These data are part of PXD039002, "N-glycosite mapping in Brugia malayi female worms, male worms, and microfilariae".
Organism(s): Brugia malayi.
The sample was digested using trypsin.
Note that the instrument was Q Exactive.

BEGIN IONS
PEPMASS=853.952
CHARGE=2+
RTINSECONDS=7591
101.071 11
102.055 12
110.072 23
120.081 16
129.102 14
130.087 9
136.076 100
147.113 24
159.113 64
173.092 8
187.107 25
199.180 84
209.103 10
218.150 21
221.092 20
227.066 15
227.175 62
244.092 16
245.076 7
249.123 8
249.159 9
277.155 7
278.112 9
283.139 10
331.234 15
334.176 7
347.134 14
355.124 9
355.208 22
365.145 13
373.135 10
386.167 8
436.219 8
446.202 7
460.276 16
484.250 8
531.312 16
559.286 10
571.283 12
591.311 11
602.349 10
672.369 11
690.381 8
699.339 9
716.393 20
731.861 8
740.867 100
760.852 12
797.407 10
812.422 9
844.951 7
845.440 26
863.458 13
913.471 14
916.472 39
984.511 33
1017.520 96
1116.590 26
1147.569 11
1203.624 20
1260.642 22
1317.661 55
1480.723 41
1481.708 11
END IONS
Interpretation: ILYGGSVTAENAAELAK, secure
PTMs: none | Formula: C75H123N19O26 | Cleavages seen: 16 of 16 | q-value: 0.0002 | From protein: Triosephosphate isomerase (bma-tpi-1, A0A0J9YA50) | Organism: Brugia malayi | Order taken from the database: none
Peak annotations:
102.055 → E immonium
129.102 → y_1-H2O
130.087 → y_1-NH3
136.076 → Y immonium
147.113 → y_1
159.113 → int SV-CO
173.092 → int TA
187.107 → int SV
199.180 → a_2
218.150 → y_2
221.092 → int YG
227.175 → b_2
244.092 → int EN
249.159 → int LY-CO
277.155 → int LY
278.112 → int YGG
331.234 → y_3
334.176 → int LYG
365.145 → int YGGS
386.167 → int AENA
460.276 → y_4
531.312 → y_5
591.311 → b_6
602.349 → y_6
672.369 → b_7-H2O
690.381 → b_7
716.393 → y_7
731.861 → y_15-H2O 2+
740.867 → y_15 2+
797.407 → y_16 2+
844.951 → p-H2O 2+
845.440 → y_8
916.472 → y_9
1017.520 → y_10
1116.590 → y_11
1203.624 → y_12
1260.642 → y_13
1317.661 → y_14
1480.723 → y_15